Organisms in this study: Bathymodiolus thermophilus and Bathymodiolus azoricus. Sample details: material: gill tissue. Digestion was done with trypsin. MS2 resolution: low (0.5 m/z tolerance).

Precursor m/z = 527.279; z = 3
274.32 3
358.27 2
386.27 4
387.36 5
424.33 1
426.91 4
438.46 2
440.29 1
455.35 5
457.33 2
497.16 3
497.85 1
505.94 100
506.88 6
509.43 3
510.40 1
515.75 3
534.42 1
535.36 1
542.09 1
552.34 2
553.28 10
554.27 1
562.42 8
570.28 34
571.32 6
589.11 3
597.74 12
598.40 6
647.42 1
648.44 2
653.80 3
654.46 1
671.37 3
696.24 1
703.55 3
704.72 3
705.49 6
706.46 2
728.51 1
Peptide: GDNVAITGFGNFLVR - 0.99
Bond coverage: 9 of 14; Neutral mass: 1578.815 Da
Peak identities:
mz,ion
274.32,y2
387.36,y3
705.49,y6
426.91,y7^2
455.35,y8^2
505.94,y9^2
562.42,y10^2
386.27,b4
457.33,b5
570.28,b6
671.37,b7
703.55,b14^2
553.28,b6-NH3 or y10-H2O^2
597.74,b12^2 or y11^2
571.32,b6 M+1
706.46,y6 M+1